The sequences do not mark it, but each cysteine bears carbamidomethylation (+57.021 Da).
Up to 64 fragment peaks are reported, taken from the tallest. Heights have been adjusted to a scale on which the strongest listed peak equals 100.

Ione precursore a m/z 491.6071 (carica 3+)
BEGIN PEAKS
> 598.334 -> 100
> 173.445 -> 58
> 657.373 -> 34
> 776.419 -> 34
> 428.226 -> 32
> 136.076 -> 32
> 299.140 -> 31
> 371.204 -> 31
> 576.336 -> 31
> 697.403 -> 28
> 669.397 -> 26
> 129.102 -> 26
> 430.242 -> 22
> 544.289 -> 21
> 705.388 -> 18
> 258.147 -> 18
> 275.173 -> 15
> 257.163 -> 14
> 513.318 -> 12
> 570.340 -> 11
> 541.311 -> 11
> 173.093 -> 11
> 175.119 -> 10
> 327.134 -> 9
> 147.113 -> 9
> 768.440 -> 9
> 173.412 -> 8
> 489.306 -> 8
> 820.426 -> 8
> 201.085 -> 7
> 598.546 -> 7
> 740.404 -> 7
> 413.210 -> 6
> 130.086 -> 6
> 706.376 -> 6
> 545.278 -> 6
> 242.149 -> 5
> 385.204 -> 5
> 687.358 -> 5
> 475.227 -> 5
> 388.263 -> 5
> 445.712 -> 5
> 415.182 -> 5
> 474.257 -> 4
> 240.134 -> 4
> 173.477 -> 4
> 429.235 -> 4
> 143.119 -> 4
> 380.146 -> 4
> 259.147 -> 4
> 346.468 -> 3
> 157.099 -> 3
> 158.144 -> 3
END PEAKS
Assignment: RVN[+0.9840]GIGVAESTIQK 90%
Elemental formula: C62H109N19O22 | Cleavages seen: 11 of 13 | From protein: Protein translocase subunit SecD (secD, D5RBP1) | Protein positions: 69-82 | Species: Fusobacterium nucleatum | Measured neutral mass: 1471.799 Da | Stretches of unproven order: R1-N3
Explained peaks:
147.113: y1
275.173: y2
388.263: y3
489.306: y4
576.336: y5
705.388: y6
776.419: y7
371.204: b3
428.226: b4
541.311: b5
598.334: b6
697.403: b7
768.440: b8
129.102: y1-H2O
130.086: y1-NH3
257.163: y2-H2O
258.147: y2-NH3
429.235: y8-H2O(2+)
513.318: a5
570.340: a6
157.099: int. GV
242.149: int. IQ

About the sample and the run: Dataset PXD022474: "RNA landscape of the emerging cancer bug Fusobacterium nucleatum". The sample was taken from Fusobacterium nucleatum subsp. nucleatum ATCC 23726. The sample: strain: ATCC 23726. Cleavage enzyme: trypsin. Run on Orbitrap Fusion, fragmented with HCD.